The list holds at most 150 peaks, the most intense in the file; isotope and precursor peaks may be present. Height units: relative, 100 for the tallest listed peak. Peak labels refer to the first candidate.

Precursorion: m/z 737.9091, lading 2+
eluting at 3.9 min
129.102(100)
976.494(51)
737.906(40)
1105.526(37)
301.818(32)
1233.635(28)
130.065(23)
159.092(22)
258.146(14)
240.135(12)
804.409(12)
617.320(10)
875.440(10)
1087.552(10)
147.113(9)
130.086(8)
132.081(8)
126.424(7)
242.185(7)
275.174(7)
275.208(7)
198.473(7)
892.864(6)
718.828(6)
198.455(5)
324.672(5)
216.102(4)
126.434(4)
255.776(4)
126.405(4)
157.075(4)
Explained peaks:
y1	147.11
y2	275.17
y7	804.41
y8	875.44
y9	976.49
y10	1105.53
y11	1233.64
y11 2+	617.32
b2	242.19
b10	1087.55
y1-H2O	129.10
y1-NH3	130.09
y2-NH3	258.15
precursor 2+	737.91
Suggested sequence: LKKETASAEELQK - 99%
Modifications: none; Formula: C63H111N17O23; Monoisotopic mass: 1473.8039 Da; Cleavages seen: 8 of 12; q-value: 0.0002; Protein match: Uncharacterized protein (SMACR_03465, A0A8S8ZXP4); Protein positions: 605-617; Species: Sordaria macrospora

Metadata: Source organism: Sordaria macrospora. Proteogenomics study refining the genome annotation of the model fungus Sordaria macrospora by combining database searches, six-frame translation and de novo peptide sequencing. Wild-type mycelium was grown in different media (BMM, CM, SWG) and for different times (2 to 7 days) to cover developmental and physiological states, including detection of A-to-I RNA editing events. Recorded for this sample: strain: R19027 (wild type); genotype: wild type; genome: PRJNA391581; material: mycelium; time: 7 days; medium: BMM liquid medium; method: trypsin digestion, pH 8. Protease for the digest: trypsin.